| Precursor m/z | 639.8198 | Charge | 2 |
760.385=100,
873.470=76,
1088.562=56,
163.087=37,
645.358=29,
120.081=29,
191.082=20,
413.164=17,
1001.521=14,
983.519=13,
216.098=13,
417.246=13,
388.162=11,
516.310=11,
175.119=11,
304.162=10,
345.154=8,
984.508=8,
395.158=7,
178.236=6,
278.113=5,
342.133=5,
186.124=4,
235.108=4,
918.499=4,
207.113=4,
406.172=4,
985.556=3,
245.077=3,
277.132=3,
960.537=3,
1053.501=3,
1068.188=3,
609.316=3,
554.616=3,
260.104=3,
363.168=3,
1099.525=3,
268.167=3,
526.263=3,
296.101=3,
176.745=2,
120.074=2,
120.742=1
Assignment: (+43.01)-FSQIDEVIER - 80%
Neutral mass: 1277.625 Da
Marked peaks:
ion	m/z
imm. F	120.08
a1	163.09
y1	175.12
b1	191.08
internal SQ	216.10
internal DE	245.08
b2-H2O	260.10
b2	278.11
y2	304.16
b3-H2O	388.16
b3	406.17
y3	417.25
y4	516.31
y5	645.36
y6	760.39
y7	873.47
y8-H2O	983.52
y8-NH3	984.51
y8	1001.52
y9	1088.56

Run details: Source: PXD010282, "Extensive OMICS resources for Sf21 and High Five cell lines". Species listed for the study: Spodoptera frugiperda and Trichoplusia ni. Digestion of the proteins employed trypsin. Fragments with a clear isotope pattern were recalculated as singly charged ions.